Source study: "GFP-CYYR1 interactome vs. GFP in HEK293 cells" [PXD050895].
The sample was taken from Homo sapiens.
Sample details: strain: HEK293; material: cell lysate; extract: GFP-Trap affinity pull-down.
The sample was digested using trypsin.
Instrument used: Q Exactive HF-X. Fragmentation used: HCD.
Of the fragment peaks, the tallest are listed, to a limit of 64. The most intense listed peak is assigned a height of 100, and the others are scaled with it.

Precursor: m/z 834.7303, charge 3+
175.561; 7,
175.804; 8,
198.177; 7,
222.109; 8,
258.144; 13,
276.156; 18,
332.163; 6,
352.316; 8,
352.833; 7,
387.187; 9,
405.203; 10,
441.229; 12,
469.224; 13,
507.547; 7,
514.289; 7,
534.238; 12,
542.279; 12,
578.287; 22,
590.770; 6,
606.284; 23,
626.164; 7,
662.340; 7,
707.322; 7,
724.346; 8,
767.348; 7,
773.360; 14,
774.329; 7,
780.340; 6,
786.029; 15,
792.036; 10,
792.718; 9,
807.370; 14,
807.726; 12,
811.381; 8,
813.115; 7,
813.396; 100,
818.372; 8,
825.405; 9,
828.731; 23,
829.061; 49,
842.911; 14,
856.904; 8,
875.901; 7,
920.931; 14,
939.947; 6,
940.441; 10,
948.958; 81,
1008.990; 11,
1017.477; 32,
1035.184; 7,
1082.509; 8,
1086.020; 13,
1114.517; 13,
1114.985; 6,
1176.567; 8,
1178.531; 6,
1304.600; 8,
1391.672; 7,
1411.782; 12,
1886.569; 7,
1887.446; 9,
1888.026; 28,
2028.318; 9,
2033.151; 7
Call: ALM(ox)HHPDRHSGASAEVQKEEEK [very strong]
Modifications: oxidation on M3; Formula: C103H164N34O37S; Monoisotopic mass: 2501.1717 Da; Intensity explained: 67%; Bond coverage: 14 of 21; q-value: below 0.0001; Observed mass: 2501.169 Da
Interpreted peaks:
| m/z | ion |
|---|---|
| 276.156 | y2 |
| 405.203 | y3 |
| 534.238 | y4 |
| 662.340 | y5 |
| 1176.567 | y10 |
| 1391.672 | y13 |
| 842.911 | y15++ |
| 948.958 | y17++ |
| 1017.477 | y18++ |
| 1086.020 | y19++ |
| 724.346 | y19+++ |
| 332.163 | b3 |
| 469.224 | b4 |
| 606.284 | b5 |
| 818.372 | b7 |
| 707.322 | b13++ |
| 807.370 | b15++ |
| 856.904 | b16++ |
| 920.931 | b17++ |
| 1178.531 | b21++ |
| 258.144 | y2-H2O |
| 387.187 | y3-H2O |
| 773.360 | y6-NH3 |
| 939.947 | y17-H2O++ |
| 940.441 | y17-NH3++ |
| 1008.990 | y18-NH3++ |
| 590.770 | b10-H2O++ |
| 441.229 | a4 |
| 578.287 | a5 |
| 813.396 | precursor-CH4SO+++ |
| 828.731 | precursor-H2O+++ |
| 829.061 | precursor-NH3+++ |